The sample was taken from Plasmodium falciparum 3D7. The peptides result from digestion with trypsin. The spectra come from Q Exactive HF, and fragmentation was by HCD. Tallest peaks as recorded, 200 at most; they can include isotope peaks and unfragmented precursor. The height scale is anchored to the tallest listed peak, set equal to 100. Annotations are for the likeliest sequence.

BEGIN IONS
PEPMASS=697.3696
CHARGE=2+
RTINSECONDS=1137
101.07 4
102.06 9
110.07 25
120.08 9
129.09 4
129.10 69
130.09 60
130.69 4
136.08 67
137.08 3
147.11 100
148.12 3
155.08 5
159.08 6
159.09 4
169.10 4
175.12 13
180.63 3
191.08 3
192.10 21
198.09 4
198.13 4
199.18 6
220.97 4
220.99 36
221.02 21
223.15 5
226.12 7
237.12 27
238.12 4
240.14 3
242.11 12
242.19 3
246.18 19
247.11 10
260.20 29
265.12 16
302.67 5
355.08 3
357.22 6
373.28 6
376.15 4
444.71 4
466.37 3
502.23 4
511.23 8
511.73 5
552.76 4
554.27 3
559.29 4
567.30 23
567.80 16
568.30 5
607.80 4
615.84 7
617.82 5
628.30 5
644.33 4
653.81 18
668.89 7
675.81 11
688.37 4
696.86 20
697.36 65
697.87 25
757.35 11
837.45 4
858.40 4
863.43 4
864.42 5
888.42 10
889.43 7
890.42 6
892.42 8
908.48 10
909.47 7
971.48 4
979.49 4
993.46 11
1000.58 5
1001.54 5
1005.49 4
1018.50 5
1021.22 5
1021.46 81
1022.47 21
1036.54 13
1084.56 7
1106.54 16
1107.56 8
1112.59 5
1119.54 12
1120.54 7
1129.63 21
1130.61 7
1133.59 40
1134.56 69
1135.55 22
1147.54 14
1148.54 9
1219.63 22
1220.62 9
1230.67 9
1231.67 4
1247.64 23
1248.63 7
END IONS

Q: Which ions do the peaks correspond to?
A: y1 (147.11), y2 (260.20), y3 (373.28), y8 (1000.58), y9 (1129.63), y10 (1230.67), y10 2+ (615.84), b2 (265.12), b7 (892.42), b8 (1021.46), b8 2+ (511.23), b9 (1134.56), b10 (1247.64), y1-H2O (129.10), y1-NH3 (130.09), y2-H2O (242.19), y9-NH3 (1112.59), b2-H2O (247.11), b3-H2O (376.15), b8-H2O 2+ (502.23), a2 (237.12), a7 (864.42), a8 (993.46), a10 (1219.63), parent-H2O 2+ (688.37), imm(E) (102.06), imm(Y) (136.08), imm(Y) 13C (137.08), y1 13C (148.12), b8 2+ 13C (511.73), b8 13C (1022.47), b9 13C (1135.55), y10 13C (1231.67), b10 13C (1248.63)

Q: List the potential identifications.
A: YTEENRVEIIK
P(correct): 98%

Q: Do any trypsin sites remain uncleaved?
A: 1 skipped, after R6.

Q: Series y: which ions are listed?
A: y1, y2, y3, y8, y9 and y10.

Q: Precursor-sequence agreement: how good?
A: The theoretical m/z is 697.3697, which gives an error of -0.2 ppm.